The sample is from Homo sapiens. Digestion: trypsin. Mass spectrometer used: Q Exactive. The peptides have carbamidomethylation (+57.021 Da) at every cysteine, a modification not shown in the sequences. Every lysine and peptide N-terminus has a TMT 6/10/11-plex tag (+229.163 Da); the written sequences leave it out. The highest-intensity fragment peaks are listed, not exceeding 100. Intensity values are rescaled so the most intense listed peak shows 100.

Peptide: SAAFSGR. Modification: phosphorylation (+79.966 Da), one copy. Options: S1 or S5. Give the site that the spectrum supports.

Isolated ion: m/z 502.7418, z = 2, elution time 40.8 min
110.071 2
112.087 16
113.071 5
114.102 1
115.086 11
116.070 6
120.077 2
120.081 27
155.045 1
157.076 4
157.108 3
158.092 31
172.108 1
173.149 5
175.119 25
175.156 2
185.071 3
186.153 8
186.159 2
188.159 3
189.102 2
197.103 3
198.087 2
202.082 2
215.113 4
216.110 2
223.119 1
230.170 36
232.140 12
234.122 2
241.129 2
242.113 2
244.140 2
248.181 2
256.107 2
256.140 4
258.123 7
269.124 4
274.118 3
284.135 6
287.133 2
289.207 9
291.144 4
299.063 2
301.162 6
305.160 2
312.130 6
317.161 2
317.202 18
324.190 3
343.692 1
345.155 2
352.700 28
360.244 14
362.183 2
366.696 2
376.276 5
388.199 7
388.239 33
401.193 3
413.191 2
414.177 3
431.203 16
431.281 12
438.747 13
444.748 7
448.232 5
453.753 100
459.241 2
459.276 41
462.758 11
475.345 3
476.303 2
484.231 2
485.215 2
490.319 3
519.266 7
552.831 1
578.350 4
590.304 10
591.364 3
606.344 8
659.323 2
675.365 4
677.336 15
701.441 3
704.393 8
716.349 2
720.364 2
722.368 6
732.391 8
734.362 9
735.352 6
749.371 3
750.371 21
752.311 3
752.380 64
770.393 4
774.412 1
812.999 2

The modification sits at S5, so the peptide is SAAFS[Phospho]GR. ion(s): b1 at 317.202, b2 at 388.239 and b3 at 459.276 | fits: S5 | does not fit: S1.

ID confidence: firm, 99%
Peak identities: y1 175.119, y2 232.140, b1 317.202, b2 388.239, b3 459.276, b4 606.344, y1-H2O 157.108, y1-NH3 158.092, y2-NH3 215.113, y3-H3PO4 301.162, y4-H3PO4 448.232, y5-H3PO4 519.266, y6-H3PO4 590.304, b5-H3PO4 675.365, b6-H3PO4 732.391, a1 289.207, a2 360.244, a3 431.281, a4 578.350, p-H3PO4++ 453.753, imm. R-NH3 112.087, imm. F 120.081, intact tag 230.170